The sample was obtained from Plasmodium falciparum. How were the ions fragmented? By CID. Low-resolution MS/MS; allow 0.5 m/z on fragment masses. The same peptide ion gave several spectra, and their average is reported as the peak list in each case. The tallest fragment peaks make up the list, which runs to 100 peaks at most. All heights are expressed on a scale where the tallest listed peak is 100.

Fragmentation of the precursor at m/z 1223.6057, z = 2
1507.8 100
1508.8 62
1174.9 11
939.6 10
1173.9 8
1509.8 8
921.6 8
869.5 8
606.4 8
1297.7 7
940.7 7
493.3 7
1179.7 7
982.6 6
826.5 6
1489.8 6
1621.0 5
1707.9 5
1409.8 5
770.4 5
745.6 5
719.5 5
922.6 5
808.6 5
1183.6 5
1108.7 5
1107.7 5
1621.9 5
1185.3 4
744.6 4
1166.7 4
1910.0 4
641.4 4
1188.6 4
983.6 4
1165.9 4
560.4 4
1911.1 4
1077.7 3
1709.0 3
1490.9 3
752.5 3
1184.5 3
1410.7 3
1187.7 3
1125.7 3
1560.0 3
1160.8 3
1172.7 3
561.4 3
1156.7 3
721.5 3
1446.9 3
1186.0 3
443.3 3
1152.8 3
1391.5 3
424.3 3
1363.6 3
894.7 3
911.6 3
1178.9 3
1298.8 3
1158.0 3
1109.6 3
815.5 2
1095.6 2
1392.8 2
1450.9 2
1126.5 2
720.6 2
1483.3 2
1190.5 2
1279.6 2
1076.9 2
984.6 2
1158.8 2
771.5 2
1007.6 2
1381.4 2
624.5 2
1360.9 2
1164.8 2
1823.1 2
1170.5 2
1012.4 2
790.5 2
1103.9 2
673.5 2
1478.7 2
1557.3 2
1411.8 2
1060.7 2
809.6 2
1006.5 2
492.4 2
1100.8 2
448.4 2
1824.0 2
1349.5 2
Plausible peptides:
#1 YFILSDSLPLDSLLVEDTT[Phospho]PK	favoured, 75%
#2 YFILSDSLPLDSLLVEDT[Phospho]TPK	outside chance, 20%
Peaks accounted for under the best match: 424.3 [b3], 606.4 [b5-18], 624.5 [b5], 641.4 [y5], 721.5 [b6-18], 752.5 [y6-18], 770.4 [y6], 771.5 [y7-98], 808.6 [b7-18], 809.6 [b7-18 13C], 826.5 [b7], 869.5 [y7], 911.6 [a8], 921.6 [b8-18], 939.6 [b8], 940.7 [b8 13C], 982.6 [y8], 983.6 [y8 13C], 1077.7 [y9-18], 1095.6 [y9], 1174.9 [precursor-98^2], 1297.7 [y11], 1298.8 [y11 13C], 1409.8 [y13-98], 1446.9 [b13-18], 1489.8 [y13-18], 1490.9 [y13-18 13C], 1507.8 [y13], 1508.8 [y13 13C], 1560.0 [b14-18], 1621.0 [y14], 1621.9 [y14 13C], 1707.9 [y15], 1709.0 [y15 13C], 1910.0 [y17], 1911.1 [y17 13C]